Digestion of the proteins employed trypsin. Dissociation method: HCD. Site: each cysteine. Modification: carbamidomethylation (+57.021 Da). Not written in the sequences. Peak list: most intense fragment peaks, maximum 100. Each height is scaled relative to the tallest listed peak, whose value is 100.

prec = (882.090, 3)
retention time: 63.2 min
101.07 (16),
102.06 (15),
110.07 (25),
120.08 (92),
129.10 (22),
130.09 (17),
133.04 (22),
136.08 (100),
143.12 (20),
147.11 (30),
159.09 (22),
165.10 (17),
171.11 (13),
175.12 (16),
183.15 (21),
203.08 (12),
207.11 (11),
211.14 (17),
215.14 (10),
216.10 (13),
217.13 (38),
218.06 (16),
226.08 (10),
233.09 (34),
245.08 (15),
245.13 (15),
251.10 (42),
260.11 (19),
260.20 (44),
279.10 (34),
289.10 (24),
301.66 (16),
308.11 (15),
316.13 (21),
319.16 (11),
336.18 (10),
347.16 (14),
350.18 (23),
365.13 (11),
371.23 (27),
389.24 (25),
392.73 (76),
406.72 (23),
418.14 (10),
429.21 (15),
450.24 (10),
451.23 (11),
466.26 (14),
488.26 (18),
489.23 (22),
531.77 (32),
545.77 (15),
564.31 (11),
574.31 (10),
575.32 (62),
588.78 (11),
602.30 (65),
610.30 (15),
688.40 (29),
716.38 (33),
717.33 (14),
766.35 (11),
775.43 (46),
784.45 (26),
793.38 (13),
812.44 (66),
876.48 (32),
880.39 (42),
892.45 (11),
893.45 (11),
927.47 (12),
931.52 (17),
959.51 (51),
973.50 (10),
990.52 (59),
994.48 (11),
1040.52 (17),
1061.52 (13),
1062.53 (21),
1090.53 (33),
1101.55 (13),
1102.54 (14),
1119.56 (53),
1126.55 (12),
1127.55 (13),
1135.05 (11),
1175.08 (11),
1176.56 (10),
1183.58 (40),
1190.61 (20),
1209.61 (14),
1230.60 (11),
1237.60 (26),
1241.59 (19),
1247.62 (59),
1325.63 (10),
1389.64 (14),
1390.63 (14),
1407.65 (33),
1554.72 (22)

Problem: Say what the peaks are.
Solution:
mz,ion
102.06,immonium E
120.08,immonium F
129.10,y1-H2O
130.09,y1-NH3
133.04,immonium C(cam)
136.08,immonium Y
147.11,y1
159.09,immonium W
183.15,PL-CO internal
211.14,PL internal
216.10,NT internal
217.13,PF-CO internal
218.06,CG internal
245.13,PF internal
251.10,a2
260.20,y2
279.10,b2
289.10,CGA internal
308.11,FC internal
316.13,WE internal
365.13,FCG internal
371.23,y3-H2O
389.24,y3
418.14,CGAE internal
429.21,LWE internal
488.26,PFSR internal
489.23,b8²⁺
545.77,b9²⁺
575.32,y4
602.30,PFSRN internal
688.40,y5
766.35,b6
775.43,y6
876.48,y7
880.39,b7
973.50,y8-NH3
990.52,y8
1061.52,y18²⁺
1062.53,a9
1090.53,b9
1101.55,y9-H2O
1102.54,y9-NH3
1119.56,y9
1126.55,y19-NH3²⁺
1135.05,y19²⁺
1175.08,y20-NH3²⁺
1183.58,y20²⁺
1190.61,y10
1209.61,a10
1230.60,y11-NH3
1237.60,b10
1247.62,y11
1389.64,y12-H2O
1390.63,y12-NH3
1407.65,y12
1554.72,y13

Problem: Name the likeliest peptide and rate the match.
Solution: YDPFSRNPLFCGAENTSLWELK - near certain

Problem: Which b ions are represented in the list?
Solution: b2, b6, b7, b8, b9 and b10.